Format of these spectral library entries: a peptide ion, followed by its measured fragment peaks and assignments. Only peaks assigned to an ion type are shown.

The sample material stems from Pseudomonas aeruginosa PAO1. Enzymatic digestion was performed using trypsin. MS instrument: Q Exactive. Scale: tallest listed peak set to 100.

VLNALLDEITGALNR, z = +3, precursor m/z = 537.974
157.13:4 int AL-CO
158.09:6 y1-NH3+
159.08:9 int TG
175.12:14 y1+
185.13:4 int AL
185.16:27 a2+
186.09:4 int NA
199.18:7 int LL-CO
201.12:6 int LD-CO
213.16:17 b2+
215.14:8 int IT
227.17:5 int LL
229.12:8 int LD
230.11:8 int TGA
245.08:6 int DE
299.17:22 int LNA
327.20:9 b3+
398.24:20 b4+
402.24:21 y3+
412.26:6 int LNAL
473.28:19 y4+
483.33:6 a5+
511.32:6 b5+
530.30:99 y5+
624.40:6 b6+
631.35:100 y6+
744.43:9 y7+
Est. probability: 0.99